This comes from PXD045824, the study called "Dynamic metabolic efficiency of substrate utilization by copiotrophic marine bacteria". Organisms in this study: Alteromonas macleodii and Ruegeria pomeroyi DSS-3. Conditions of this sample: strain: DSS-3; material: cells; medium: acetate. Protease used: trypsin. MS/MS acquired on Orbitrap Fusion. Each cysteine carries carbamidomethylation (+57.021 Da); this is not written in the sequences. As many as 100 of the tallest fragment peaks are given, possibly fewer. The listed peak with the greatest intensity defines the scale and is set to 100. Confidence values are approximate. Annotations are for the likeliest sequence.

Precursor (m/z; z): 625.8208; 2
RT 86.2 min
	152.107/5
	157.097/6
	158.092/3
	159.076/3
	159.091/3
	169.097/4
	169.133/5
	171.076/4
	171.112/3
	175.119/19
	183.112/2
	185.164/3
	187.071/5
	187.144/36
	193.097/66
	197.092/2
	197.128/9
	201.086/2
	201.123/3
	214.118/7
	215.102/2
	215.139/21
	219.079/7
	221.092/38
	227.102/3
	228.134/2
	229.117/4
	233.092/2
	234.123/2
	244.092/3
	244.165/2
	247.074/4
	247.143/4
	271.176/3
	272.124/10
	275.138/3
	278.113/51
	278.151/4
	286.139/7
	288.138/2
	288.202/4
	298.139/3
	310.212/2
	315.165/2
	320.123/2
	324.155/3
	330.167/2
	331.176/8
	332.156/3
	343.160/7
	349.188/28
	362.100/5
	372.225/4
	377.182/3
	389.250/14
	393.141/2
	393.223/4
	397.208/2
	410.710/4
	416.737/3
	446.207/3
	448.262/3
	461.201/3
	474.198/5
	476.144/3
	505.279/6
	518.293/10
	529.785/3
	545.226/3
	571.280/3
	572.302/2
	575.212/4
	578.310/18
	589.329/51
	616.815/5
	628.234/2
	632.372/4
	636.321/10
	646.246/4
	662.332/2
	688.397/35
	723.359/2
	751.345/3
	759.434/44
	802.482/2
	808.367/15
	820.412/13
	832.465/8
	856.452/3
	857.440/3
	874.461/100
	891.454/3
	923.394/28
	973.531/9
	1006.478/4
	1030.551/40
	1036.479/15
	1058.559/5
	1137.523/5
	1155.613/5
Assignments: 175.119 y1 +R, 288.202 y2 +L, 389.250 y3 +T, 518.293 y4 +E, 589.329 y5 +A, 688.397 y6 +V, 759.434 y7 +A, 874.461 y8 +D, 973.531 y9 +V, 1030.551 y10 +G, 221.092 b2 +GY, 278.113 b3 +G, 377.182 b4 +V, 158.092 y1-NH3, 271.176 y2-NH3, 372.225 y3-NH3, 572.302 y5-NH3, 856.452 y8-H2O, 857.440 y8-NH3, 474.198 b5-H2O, 193.097 a2, 349.188 a4, 616.815 precursor-H2O++, 157.097 internal-GV, 159.076 internal-DA-CO, 171.112 internal-AV, 187.071 internal-DA, 187.144 internal-TL-CO, 197.128 internal-TL-H2O, 201.086 internal-AE, 215.102 internal-VD, 215.139 internal-TL, 272.124 internal-GVD, 286.139 internal-VDA, 343.160 internal-GVDA
Candidates:
- GYGVDAVAETLR (confidence 99%)
PTMs: none; Formula: C54H87N15O19; Monoisotopic mass: 1249.6303 Da; Mass error: -2.6 ppm; Bond coverage: 10 of 11; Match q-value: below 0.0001; Protein: FAD:protein FMN transferase (apbE, Q5LLK1); Residues: 196-207; Observed mass: 1249.627 Da
Another precursor seems to contribute: VNFDGADPPEPVKDAFR [z=3] - 214.118 b2, 393.223 y3, 832.465 y7, 1058.559 y9, 1155.613 y10